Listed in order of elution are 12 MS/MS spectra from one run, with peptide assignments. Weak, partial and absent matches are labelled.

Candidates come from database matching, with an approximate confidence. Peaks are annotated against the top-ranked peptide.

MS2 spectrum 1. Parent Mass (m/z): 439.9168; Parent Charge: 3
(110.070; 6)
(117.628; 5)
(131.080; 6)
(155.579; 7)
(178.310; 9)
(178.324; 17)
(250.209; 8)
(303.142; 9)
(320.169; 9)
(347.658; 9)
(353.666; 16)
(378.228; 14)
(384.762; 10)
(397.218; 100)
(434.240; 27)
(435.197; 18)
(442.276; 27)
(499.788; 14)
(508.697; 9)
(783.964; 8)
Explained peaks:
384.762  y6(2+)
442.276  y7(2+)
499.788  y8(2+)
320.169  b2
435.197  b3
353.666  b5(2+)
303.142  b2-17
434.240  parent-17(3+)
Possible peptides:
1. YRN[Deamidated]DRPVLRK (highly likely)
Modifications: deamidation on N3

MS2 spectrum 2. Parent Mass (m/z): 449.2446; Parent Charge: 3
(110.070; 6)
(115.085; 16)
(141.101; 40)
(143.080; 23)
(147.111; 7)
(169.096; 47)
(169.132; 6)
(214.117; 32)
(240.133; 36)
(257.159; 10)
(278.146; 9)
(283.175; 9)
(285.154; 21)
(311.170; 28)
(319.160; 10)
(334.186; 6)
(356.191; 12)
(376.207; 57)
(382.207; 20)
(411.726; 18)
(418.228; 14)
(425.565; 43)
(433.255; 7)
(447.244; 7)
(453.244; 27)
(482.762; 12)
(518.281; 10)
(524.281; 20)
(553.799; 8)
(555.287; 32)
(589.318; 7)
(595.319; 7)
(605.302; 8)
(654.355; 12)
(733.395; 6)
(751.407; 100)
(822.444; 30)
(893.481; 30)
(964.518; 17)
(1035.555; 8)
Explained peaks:
147.111  y1
319.160  y3
418.228  y4
555.287  y5
278.146  y5(2+)
654.355  y6
751.407  y7
376.207  y7(2+)
822.444  y8
411.726  y8(2+)
893.481  y9
447.244  y9(2+)
964.518  y10
482.762  y10(2+)
1035.555  y11
518.281  y11(2+)
553.799  y12(2+)
589.318  y13(2+)
425.565  y14(3+)
169.096  b2
240.133  b3
311.170  b4
382.207  b5
453.244  b6
524.281  b7
595.319  b8
733.395  y7-18
141.101  a2
283.175  a4
115.085  internal AA-28
143.080  internal AA
214.117  internal AAA
285.154  internal AAAA
334.186  internal PVH
433.255  internal PVHV
605.302  internal PVHVGD
110.070  immonium H
Possible peptides:
1. APAAAAAAPVHVGDK (almost certain)
Modifications: none; Peptide ends: one end was not made by the enzyme

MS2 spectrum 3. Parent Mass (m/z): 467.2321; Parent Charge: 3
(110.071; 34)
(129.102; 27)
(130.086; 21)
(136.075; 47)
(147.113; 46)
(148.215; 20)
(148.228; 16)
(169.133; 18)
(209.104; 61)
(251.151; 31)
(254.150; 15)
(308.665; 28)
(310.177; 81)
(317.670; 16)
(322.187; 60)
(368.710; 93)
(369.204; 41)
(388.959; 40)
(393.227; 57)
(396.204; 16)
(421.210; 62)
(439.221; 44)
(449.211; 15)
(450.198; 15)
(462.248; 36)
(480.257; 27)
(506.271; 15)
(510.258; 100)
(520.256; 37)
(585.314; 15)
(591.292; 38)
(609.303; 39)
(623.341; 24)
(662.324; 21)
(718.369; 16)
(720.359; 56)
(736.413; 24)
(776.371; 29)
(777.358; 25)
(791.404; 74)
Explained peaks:
147.113  y1
310.177  y2
439.221  y3
510.258  y4
623.341  y5
720.359  y6
791.404  y7
396.204  y7(2+)
209.104  b2
322.187  b3
393.227  b4
480.257  b5
609.303  b6
777.358  b8
129.102  y1-18
130.086  y1-17
421.210  y3-18
462.248  b5-18
591.292  b6-18
662.324  b7-18
251.151  internal HL
110.071  immonium H
136.075  immonium Y
Possible peptides:
1. AHLASEAN[Ammonia-loss]IAEYK (more likely than not)

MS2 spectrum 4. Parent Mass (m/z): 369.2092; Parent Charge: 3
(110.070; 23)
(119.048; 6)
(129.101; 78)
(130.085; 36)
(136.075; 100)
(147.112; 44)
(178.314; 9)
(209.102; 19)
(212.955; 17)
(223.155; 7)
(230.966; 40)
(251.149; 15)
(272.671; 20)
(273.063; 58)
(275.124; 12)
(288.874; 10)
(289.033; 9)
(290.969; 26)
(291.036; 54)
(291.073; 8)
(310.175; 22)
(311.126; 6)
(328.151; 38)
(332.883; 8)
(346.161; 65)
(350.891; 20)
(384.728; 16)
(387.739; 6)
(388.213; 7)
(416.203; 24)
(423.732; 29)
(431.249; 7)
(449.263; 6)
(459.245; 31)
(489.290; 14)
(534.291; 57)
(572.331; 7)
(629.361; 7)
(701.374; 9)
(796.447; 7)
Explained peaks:
147.112  y1
310.175  y2
534.291  y4
449.263  y7(2+)
209.102  b2
346.161  b3
459.245  b4
572.331  b5
796.447  b7
129.101  y1-18
130.085  y1-17
629.361  y5-18
328.151  b3-18
431.249  a4
223.155  internal HL-28
251.149  internal HL
275.124  internal HH
110.070  immonium H
136.075  immonium Y
Possible peptides:
1. AHHLIE[Dehydrated]LYK (more likely than not)

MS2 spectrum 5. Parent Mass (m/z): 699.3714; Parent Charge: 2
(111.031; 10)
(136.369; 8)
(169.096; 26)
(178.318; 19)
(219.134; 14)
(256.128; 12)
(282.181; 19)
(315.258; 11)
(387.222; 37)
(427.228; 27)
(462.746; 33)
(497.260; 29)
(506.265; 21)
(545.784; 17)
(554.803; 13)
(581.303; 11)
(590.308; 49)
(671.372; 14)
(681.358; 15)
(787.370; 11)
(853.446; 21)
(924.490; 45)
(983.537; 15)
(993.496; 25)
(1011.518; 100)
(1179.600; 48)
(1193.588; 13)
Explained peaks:
219.134  y2
387.222  y4
853.446  b9
427.228  b9(2+)
924.490  b10
462.746  b10(2+)
1011.518  b11
506.265  b11(2+)
1179.600  b13
590.308  b13(2+)
993.496  b11-18
497.260  b11-18(2+)
545.784  b12-18(2+)
581.303  b13-18(2+)
169.096  internal AP
256.128  internal ASP
282.181  internal PAL
Possible peptides:
1. RAPTPTSAAASPALS (highly likely)
Modifications: none; Peptide ends: one end was not made by the enzyme

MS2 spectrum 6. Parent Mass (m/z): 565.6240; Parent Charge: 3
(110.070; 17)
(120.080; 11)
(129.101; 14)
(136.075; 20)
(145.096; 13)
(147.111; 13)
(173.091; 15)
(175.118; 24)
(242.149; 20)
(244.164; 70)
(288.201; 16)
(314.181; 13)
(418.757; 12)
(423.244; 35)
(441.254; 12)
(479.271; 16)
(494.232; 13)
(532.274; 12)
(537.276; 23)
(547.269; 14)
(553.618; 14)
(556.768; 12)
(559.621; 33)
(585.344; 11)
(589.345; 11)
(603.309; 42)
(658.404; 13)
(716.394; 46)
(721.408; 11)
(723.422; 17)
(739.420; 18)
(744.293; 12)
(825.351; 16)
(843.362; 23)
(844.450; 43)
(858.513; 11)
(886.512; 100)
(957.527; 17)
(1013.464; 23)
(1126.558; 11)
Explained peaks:
175.118  y1
288.201  y2
441.254  y3
739.420  y6
744.293  b6
843.362  b7
1013.464  b9
1126.558  b10
423.244  y3-18
825.351  b7-18
559.621  parent-18(3+)
110.070  immonium H
136.075  immonium Y
Possible peptides:
1. EQDHYAVLGLQH[Oxidation]LR (more likely than not)

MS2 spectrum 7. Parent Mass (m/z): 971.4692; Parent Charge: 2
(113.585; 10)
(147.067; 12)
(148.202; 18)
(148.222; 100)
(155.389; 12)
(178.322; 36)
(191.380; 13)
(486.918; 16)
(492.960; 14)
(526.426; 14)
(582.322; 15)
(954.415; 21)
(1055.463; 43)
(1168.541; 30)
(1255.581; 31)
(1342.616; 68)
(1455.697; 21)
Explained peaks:
954.415  y9
1055.463  y10
1168.541  y11
1255.581  y12
1342.616  y13
1455.697  y14
582.322  b6-18
Possible peptides:
1. SLQASLSSLTDSSSSQSTR (highly likely)
Modifications: none; Peptide ends: one end was not made by the enzyme

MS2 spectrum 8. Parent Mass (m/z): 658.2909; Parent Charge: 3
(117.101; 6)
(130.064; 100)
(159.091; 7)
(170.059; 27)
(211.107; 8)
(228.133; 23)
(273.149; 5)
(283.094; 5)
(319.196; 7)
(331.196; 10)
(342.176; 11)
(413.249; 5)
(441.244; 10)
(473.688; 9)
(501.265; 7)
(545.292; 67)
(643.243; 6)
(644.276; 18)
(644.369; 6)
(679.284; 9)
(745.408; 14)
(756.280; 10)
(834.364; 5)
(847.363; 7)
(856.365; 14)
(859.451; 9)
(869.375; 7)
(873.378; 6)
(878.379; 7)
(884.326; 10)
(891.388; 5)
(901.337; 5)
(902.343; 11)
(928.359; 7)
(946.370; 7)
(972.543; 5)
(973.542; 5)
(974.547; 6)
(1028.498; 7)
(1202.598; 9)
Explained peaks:
319.196  y3
545.292  y5
273.149  y5(2+)
745.408  y7
859.451  y8
873.378  y15(2+)
228.133  b2
342.176  b3
441.244  b4
1028.498  y9-17
211.107  b2-17
413.249  a4
159.091  immonium W
Possible peptides:
1. VQNVFTGEWNTVPETAK and an iron(III) ion in place of three protons (+52.911 Da), position not fixed by the fragments (highly likely)

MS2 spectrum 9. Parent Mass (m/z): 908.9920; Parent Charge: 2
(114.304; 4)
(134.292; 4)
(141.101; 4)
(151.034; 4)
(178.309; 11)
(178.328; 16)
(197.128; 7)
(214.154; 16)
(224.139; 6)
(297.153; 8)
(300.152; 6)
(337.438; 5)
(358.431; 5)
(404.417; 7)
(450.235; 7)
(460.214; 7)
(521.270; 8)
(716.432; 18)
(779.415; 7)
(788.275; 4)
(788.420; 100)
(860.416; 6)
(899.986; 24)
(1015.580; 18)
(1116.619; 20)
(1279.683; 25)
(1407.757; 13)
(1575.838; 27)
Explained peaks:
716.432  y6
1015.580  y9
1116.619  y10
1279.683  y11
1407.757  y13
1575.838  y15
788.420  y15(2+)
779.415  y15-18(2+)
224.139  b2-18
450.235  b5-17
521.270  b6-17
214.154  a2
899.986  parent-18(2+)
Possible peptides:
1. QLPAGAYTGEISLQQLK (highly likely)
Modifications: none; Peptide ends: one end was not made by the enzyme

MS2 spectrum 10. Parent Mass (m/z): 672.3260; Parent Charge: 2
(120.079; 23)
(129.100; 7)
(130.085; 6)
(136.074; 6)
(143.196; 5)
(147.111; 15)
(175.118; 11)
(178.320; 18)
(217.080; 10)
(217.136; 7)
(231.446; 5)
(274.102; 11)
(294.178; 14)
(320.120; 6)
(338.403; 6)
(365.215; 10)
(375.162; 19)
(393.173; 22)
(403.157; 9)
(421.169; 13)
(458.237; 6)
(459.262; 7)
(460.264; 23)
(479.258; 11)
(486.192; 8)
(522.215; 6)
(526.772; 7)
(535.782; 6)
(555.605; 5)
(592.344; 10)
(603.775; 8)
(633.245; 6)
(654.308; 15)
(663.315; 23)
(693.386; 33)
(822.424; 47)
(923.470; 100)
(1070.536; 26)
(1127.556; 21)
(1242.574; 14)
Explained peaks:
147.111  y1
294.178  y2
365.215  y3
479.258  y4
592.344  y5
693.386  y6
822.424  y7
923.470  y8
1070.536  y9
535.782  y9(2+)
1127.556  y10
1242.574  y11
217.080  b2
274.102  b3
421.169  b4
522.215  b5
129.100  y1-18
130.085  y1-17
526.772  y9-18(2+)
403.157  b4-18
633.245  b6-18
393.173  a4
663.315  parent-18(2+)
320.120  internal N[Deamidated]GF
120.079  immonium F
Possible peptides:
1. TN[Deamidated]GFTETLNAFK (almost certain)
Modifications: deamidation on N2

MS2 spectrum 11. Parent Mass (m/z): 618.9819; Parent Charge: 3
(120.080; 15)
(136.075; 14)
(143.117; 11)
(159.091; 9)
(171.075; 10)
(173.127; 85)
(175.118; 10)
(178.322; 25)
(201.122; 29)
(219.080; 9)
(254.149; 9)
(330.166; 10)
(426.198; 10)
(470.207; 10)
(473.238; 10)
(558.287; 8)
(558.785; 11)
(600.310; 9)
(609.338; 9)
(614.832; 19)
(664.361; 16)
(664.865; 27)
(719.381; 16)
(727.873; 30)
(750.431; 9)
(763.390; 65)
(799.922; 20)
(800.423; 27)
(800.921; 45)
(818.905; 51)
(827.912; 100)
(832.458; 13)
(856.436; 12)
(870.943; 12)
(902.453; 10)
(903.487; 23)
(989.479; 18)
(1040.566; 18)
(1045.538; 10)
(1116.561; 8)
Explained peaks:
175.118  y1
473.238  y4
719.381  y6
832.458  y7
903.487  y8
1040.566  y9
727.873  y13(2+)
763.390  y14(2+)
827.912  y15(2+)
201.122  b2
330.166  b3
818.905  y15-18(2+)
173.127  a2
120.080  immonium F
Possible peptides:
1. SLEAGDEIHALVFSPNR (almost certain)
Modifications: none; Peptide ends: one end was not made by the enzyme

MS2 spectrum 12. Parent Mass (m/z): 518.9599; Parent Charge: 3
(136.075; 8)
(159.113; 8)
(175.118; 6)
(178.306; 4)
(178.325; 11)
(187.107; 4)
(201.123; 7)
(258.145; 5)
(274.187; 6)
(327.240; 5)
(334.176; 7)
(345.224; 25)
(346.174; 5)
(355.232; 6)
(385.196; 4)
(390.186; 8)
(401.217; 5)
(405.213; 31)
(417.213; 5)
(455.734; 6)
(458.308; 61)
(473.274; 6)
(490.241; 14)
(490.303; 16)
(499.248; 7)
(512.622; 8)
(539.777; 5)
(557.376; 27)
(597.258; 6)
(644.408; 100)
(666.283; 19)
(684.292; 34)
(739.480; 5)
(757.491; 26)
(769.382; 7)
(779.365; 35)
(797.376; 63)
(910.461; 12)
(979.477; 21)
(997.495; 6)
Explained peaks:
175.118  y1
274.187  y2
345.224  y3
458.308  y4
557.376  y5
644.408  y6
757.491  y7
597.258  b6
684.292  b7
797.376  b8
910.461  b9
455.734  b9(2+)
997.495  b10
499.248  b10(2+)
739.480  y7-18
666.283  b7-18
779.365  b8-18
390.186  b8-18(2+)
979.477  b10-18
490.241  b10-18(2+)
539.777  b11-18(2+)
769.382  a8
512.622  parent-18(3+)
159.113  internal SV-28
187.107  internal SV
201.123  internal IS
258.145  internal GIS
Possible peptides:
1. SHGISDSLLSVLAVR picked at isotope +1 (almost certain)
Modifications: none

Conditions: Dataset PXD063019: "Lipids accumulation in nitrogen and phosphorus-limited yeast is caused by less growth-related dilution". The study's record names Yarrowia lipolytica and Rhodotorula toruloides. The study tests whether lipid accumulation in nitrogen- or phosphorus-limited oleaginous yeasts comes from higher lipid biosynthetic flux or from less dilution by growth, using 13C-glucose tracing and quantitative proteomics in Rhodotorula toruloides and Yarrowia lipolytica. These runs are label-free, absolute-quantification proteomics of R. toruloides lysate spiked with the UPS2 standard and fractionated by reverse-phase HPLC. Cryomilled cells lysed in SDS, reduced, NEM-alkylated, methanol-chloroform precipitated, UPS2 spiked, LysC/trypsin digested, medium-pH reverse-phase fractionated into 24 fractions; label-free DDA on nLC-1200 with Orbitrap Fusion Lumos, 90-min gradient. Conditions of this sample: strain: IFO0880; material: cells; method: label-free data-dependent acquisition, Orbitrap Fusion Lumos. Proteins were cut into peptides with trypsin. The fragmentation method was HCD.